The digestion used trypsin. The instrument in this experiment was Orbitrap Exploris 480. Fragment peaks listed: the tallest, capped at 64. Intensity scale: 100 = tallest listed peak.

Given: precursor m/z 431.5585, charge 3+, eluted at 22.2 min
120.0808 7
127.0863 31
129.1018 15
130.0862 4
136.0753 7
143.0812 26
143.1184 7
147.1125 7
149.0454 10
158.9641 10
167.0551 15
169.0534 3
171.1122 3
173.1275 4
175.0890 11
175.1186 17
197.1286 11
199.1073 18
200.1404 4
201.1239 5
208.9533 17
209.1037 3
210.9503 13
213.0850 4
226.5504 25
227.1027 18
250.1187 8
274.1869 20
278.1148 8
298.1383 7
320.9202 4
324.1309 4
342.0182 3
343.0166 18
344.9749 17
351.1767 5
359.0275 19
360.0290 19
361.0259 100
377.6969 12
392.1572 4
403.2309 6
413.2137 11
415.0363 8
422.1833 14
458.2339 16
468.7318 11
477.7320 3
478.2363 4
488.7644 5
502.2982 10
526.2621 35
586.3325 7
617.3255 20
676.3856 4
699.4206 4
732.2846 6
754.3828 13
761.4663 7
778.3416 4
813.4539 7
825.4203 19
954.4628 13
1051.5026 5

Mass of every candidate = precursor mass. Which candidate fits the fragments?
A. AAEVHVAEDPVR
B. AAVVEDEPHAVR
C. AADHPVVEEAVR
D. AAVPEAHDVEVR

It's D: AAVPEAHDVEVR.

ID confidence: 99%
Assignments: 143.0812 b2, 175.1186 y1, 274.1869 y2, 298.1383 internal PEA, 324.1309 internal AHD, 351.1767 y9³⁺, 377.6969 y6²⁺, 403.2309 y3, 413.2137 y7²⁺, 468.7318 y8-H2O²⁺, 477.7320 y8²⁺, 478.2363 y8²⁺ 13C, 502.2982 y4, 526.2621 y9²⁺, 617.3255 y5, 754.3828 y6, 825.4203 y7, 954.4628 y8